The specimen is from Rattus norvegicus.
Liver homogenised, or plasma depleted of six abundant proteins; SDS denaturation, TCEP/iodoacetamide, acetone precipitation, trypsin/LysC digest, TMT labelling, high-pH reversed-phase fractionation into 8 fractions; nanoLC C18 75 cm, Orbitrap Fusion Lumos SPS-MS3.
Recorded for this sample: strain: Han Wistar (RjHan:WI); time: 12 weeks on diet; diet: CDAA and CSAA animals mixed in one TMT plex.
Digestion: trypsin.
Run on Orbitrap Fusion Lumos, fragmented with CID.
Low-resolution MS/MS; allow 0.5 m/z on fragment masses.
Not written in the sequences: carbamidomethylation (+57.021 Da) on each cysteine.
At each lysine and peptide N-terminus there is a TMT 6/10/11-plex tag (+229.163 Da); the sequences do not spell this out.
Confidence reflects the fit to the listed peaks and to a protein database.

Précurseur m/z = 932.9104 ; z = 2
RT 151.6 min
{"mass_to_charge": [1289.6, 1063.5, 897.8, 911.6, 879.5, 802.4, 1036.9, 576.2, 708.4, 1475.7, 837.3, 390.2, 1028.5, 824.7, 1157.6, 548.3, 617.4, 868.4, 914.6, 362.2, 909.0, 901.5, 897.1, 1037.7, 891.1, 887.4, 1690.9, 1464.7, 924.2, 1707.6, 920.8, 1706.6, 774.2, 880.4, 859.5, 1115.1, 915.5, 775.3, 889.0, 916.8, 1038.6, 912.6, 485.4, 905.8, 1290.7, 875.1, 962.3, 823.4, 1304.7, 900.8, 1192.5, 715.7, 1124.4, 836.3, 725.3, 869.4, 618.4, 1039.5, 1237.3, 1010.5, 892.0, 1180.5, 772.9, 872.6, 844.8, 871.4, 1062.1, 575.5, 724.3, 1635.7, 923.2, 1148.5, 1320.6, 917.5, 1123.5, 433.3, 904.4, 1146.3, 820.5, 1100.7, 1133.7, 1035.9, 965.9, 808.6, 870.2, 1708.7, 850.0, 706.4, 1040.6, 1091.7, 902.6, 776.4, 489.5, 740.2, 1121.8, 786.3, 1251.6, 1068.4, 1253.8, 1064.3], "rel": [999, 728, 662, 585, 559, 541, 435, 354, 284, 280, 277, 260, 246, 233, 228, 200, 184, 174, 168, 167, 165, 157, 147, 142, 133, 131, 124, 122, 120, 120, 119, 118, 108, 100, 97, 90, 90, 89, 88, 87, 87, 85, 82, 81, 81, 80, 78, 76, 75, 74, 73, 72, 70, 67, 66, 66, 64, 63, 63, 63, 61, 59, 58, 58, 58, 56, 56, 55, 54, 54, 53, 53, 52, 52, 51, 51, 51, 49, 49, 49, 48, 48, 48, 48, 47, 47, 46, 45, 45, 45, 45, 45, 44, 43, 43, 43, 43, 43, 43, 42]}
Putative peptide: CWPEPEEFCPER (firm)
PTMs: only the fixed ones
Molecular formula: C79[13C]4H118N19[15N]O25S2
Calculated mass: 1863.8123 Da
Share of listed intensity explained: 40%
Observed mass: 1863.806 Da
Residues the ladder does not order: P5-E6, P10-E11
Peaks accounted for: 362.2 [a1], 390.2 [b1], 548.3 [a2], 576.2 [b2], 708.4 [y5], 802.4 [b4], 837.3 [y6], 871.4 [a5], 924.2 [precursor-H2O²⁺], 1010.5 [b6-H2O], 1028.5 [b6], 1063.5 [y8], 1064.3 [y8 iso1], 1157.6 [b7], 1192.5 [y9], 1289.6 [y10], 1290.7 [y10 iso1], 1304.7 [b8], 1464.7 [b9], 1475.7 [y11], 1690.9 [b11]